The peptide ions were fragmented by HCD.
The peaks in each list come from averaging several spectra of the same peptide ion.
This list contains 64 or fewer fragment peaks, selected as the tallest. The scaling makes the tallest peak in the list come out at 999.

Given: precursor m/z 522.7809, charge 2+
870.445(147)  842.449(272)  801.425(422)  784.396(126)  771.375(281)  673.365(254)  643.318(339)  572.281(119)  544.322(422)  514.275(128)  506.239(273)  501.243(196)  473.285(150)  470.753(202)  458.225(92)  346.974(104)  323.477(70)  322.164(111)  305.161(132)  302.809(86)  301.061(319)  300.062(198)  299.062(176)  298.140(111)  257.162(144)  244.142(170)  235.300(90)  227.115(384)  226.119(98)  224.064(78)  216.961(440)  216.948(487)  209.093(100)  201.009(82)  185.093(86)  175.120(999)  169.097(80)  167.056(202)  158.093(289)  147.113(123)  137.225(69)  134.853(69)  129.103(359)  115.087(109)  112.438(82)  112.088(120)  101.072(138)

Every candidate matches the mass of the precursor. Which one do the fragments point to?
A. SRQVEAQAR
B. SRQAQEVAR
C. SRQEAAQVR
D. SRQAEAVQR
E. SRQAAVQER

Candidate C: SRQEAAQVR. In terms of matched b and y ions, the counts are 5 for A, 5 for B, 12 for C, 9 for D and 6 for E.

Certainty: 0.99
Fragment matches: 175.120 is y1 | 473.285 is y4 | 544.322 is y5 | 673.365 is y6 | 801.425 is y7 | 244.142 is b2 | 501.243 is b4 | 572.281 is b5 | 643.318 is b6 | 322.164 is b6++ | 771.375 is b7 | 870.445 is b8 | 158.093 is y1-NH3 | 257.162 is y2-NH3 | 784.396 is y7-NH3 | 470.753 is y8-NH3++ | 227.115 is b2-NH3 | 842.449 is a8 | 101.072 is imm. Q | 112.088 is imm. R-NH3